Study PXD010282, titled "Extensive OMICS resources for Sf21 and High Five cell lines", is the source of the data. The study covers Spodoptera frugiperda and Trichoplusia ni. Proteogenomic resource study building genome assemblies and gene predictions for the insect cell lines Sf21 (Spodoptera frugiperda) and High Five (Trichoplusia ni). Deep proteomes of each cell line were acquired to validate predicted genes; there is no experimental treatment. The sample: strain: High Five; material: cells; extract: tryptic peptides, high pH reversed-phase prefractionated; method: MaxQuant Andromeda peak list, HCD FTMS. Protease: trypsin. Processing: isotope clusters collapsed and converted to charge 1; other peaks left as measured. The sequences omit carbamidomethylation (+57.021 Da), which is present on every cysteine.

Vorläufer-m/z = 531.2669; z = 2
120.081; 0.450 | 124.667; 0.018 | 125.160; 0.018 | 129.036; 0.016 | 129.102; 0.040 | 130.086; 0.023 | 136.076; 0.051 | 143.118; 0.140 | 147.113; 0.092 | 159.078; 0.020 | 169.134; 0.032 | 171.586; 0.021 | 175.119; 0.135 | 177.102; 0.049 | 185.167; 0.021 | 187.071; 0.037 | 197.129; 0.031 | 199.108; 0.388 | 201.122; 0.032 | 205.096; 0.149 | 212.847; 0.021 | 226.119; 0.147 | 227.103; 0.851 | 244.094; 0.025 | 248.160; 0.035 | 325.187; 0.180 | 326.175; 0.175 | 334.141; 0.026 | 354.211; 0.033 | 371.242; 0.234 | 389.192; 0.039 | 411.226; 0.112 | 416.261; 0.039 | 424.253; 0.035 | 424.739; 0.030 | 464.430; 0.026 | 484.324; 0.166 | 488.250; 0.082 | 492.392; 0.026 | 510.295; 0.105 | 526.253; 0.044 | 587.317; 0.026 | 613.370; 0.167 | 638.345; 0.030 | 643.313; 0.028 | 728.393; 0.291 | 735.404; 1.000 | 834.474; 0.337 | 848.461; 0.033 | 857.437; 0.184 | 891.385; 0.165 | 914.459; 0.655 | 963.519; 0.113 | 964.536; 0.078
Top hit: FGEDELPVR - 99%
Elemental formula: C47H72N12O16; Bond coverage: 7 of 8; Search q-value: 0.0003; Protein: RNA-binding protein 5-like (LOC113499212, A0A7E5W5A0); Protein positions: 621-629; Species: Trichoplusia ni; Measured neutral mass: 1060.519 Da; Order not fixed by the main ion series: P7-V8
Fragment annotation:
120.081: imm(F)
175.119: y1
177.102: a2
205.096: b2
334.141: b3
354.211: y3-NH3
371.242: y3
484.324: y4
613.370: y5
728.393: y6
857.437: y7
914.459: y8